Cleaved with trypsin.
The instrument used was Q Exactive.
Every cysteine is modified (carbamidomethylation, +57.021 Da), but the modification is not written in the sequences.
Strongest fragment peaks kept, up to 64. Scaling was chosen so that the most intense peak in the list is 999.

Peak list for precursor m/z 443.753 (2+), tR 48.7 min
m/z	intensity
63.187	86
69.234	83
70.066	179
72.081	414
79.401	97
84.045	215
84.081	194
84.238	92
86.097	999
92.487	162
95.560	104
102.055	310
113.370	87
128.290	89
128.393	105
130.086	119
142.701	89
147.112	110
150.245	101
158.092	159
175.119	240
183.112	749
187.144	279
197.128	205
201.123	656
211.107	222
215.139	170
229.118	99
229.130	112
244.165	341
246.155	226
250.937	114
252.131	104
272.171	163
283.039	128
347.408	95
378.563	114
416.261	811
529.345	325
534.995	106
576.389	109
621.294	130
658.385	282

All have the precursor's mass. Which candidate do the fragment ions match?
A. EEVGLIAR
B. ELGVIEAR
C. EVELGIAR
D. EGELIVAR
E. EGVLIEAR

C. Matched ions (b and y): 3 for A, 2 for B, 6 for C, 2 for D and 2 for E.

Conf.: 0.95
Peak identities: {"72.081": "imm V", "84.045": "imm E-H2O", "86.097": "imm L/I", "102.055": "a1", "158.092": "y1-NH3", "175.119": "y1", "201.123": "a2", "211.107": "b2-H2O", "229.118": "b2", "229.130": "y2-NH3", "246.155": "y2", "416.261": "y4", "529.345": "y5", "658.385": "y6"}